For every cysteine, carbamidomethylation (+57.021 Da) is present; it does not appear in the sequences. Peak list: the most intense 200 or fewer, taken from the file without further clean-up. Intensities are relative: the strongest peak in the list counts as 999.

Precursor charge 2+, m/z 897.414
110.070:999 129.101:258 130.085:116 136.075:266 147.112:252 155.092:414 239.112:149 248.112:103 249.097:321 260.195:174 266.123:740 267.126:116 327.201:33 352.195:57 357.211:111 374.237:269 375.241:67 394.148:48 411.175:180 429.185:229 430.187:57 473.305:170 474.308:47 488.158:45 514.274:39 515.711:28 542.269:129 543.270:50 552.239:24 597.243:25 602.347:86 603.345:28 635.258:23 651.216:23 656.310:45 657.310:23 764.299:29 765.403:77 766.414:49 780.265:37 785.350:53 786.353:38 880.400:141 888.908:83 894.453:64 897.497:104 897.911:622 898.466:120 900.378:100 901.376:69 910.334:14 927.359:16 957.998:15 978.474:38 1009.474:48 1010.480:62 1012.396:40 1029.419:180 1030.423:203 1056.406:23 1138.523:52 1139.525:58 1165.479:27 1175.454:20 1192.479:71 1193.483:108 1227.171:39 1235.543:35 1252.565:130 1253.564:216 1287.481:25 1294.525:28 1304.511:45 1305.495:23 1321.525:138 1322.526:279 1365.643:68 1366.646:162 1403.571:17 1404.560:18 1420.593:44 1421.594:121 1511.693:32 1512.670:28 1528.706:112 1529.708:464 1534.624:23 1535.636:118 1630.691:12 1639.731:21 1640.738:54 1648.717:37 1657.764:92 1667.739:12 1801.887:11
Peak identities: 110.070 immonium H | 129.101 y1-H2O+ | 130.085 y1-NH3+ | 136.075 immonium Y | 147.112 y1+ | 248.112 b2-H2O+ | 249.097 b2-NH3+ | 260.195 y2+ | 266.123 b2+ | 267.126 b2+ iso1 | 327.201 int. VNL | 357.211 y3-NH3+ | 374.237 y3+ | 375.241 y3+ iso1 | 411.175 b3-H2O+ | 429.185 b3+ | 430.187 b3+ iso1 | 473.305 y4+ | 474.308 y4+ iso1 | 488.158 int. NEDE | 514.274 a4+ | 542.269 b4+ | 543.270 b4+ iso1 | 602.347 y5+ | 603.345 y5+ iso1 | 656.310 b5+ | 657.310 b5+ iso1 | 765.403 y6+ | 785.350 b6+ | 786.353 b6+ iso1 | 888.908 prec-NH3++ | 894.453 y7+ | 900.378 b7+ | 901.376 b7+ iso1 | 1009.474 y8+ | 1012.396 b8-NH3+ | 1029.419 b8+ | 1030.423 b8+ iso1 | 1138.523 y9+ | 1139.525 y9+ iso1 | 1175.454 b9-NH3+ | 1192.479 b9+ | 1235.543 y10-NH3+ | 1252.565 y10+ | 1321.525 b10+ | 1365.643 y11+ | 1403.571 b11-NH3+ | 1420.593 b11+ | 1511.693 y12-NH3+ | 1528.706 y12+ | 1534.624 b12+ | 1630.691 b13-NH3+ | 1639.731 y13-NH3+
Candidate: HQYINEDEYEVNLK
Assignment confidence: 0.99
PTMs: none
Molecular formula: C79H116N20O28
Matched intensity: 63%
Bond coverage: 12 of 13
Precursor neutral mass: 1792.813 Da

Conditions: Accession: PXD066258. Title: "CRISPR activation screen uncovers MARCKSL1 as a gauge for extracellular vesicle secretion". The sample comes from Homo sapiens. The proteins were cleaved with trypsin. Fragmentation by HCD.